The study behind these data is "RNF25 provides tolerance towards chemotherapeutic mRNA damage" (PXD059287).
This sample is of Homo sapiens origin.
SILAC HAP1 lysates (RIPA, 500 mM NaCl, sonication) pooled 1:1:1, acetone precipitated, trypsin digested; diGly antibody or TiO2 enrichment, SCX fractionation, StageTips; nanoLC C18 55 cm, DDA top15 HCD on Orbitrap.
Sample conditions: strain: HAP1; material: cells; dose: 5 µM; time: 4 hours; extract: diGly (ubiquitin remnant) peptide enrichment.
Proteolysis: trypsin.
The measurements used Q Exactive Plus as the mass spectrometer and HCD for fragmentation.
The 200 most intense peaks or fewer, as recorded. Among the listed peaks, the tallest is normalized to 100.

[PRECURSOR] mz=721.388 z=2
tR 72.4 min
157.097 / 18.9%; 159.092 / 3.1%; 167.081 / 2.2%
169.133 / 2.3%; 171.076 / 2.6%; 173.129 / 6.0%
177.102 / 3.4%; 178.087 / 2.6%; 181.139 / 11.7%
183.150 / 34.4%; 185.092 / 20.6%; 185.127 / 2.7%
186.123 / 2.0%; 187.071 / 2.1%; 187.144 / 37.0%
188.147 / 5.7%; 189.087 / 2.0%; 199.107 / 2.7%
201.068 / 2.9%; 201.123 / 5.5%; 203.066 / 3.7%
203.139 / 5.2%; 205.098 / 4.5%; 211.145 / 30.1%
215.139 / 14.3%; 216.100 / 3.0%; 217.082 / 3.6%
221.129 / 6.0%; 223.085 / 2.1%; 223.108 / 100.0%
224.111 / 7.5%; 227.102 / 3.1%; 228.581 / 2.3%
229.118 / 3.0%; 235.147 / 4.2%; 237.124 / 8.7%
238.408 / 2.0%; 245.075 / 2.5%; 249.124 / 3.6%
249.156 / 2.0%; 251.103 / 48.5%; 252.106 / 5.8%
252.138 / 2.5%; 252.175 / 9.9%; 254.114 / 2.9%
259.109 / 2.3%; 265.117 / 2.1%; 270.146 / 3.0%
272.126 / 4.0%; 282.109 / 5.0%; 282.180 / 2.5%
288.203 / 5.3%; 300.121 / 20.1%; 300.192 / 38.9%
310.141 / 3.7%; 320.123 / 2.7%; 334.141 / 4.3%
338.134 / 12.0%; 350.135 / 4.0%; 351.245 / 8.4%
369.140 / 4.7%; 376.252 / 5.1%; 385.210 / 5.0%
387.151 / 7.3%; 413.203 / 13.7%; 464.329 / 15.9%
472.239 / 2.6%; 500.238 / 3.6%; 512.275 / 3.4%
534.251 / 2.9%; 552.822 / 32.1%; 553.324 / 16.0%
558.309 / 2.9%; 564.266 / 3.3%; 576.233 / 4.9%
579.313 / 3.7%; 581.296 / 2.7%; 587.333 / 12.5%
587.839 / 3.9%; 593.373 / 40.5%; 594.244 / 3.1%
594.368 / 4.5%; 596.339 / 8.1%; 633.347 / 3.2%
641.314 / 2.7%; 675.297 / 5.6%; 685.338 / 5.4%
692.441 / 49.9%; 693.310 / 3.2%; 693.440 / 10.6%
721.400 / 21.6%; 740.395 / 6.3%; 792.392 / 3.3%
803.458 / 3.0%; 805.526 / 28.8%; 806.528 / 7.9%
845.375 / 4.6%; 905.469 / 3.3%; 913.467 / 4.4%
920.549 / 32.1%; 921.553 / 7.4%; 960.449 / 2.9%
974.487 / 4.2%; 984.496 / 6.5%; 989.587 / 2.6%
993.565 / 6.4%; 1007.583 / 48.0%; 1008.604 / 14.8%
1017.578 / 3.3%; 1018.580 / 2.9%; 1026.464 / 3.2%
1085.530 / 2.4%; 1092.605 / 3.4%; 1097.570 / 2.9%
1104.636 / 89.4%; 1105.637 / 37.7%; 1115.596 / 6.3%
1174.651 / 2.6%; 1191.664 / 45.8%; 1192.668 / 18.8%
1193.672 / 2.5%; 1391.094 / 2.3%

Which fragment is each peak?
ion	m/z
y1	181.139
y2	252.175
y3	351.245
y4	464.329
y5	593.373
y6	692.441
y7	805.526
y8	920.549
y9	1007.583
y10	1104.636
y10²⁺	552.822
y11	1191.664
y11²⁺	596.339
b2	251.103
b3	338.134
y2-NH3	235.147
y11-NH3	1174.651
y11-H2O²⁺	587.333
b3-H2O	320.123
a2	223.108
a3	310.141
int(SP-CO)	157.097
int(SP-H2O)	167.081
int(SP)	185.092
int(DL-CO)	201.123
int(SD)	203.066
int(DL)	229.118
int(SPS-H2O)	254.114
int(SPS)	272.126
int(PSD-H2O)	282.109
int(PSD)	300.121
int(SPSD)	387.151
int(PSDL)	413.203
int(PSDLV)	512.275
int(PSDLVE)	641.314
a2+i	224.111
b2+i	252.106
y10²⁺+i	553.324
y11-H2O²⁺+i	587.839
y6+i	693.440
y7+i	806.528
y8+i	921.553
y10+i	1105.637
y11+i	1192.668
y11+2i	1193.672

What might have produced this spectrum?
SYSPSDLVELVAR(+6.02) - 0.99

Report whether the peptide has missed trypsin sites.
No, none.